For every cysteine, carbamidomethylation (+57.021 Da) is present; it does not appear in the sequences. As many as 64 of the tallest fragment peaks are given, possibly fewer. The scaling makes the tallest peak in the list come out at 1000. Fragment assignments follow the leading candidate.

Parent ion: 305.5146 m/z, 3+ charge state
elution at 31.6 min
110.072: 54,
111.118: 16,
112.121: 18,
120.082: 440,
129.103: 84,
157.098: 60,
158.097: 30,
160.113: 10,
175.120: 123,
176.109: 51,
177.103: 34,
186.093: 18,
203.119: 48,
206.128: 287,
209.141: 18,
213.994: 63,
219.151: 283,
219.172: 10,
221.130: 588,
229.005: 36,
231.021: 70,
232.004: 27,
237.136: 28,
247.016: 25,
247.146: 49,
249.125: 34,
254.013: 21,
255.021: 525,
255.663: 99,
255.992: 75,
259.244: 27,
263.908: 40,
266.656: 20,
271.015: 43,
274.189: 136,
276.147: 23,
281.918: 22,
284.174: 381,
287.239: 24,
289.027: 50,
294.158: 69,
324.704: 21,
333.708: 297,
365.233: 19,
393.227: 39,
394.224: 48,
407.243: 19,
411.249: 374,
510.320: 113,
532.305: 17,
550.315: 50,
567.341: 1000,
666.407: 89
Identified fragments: 175.120 -> y1 +R, 274.189 -> y2 +V, 411.249 -> y3 +H, 206.128 -> y3++, 510.320 -> y4 +V, 255.663 -> y4++, 567.341 -> y5 +G, 284.174 -> y5++, 666.407 -> y6 +V, 333.708 -> y6++, 407.243 -> y7++ +F, 249.125 -> b2 +TF, 394.224 -> y3-NH3, 247.146 -> y4-NH3++, 550.315 -> y5-NH3, 221.130 -> a2, 129.103 -> internal VG-CO, 157.098 -> internal VG, 209.141 -> internal VH-CO, 237.136 -> internal VH, 294.158 -> internal GVH, 393.227 -> internal VGVH, 110.072 -> immonium H, 120.082 -> immonium F
Interpretation: TFVGVHVR - 0.99
Modifications: none | Explained intensity: 73% | Cleavages seen: 7 of 7

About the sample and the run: The material is from Homo sapiens. The proteins underwent trypsin digestion. Fragmentation method: HCD.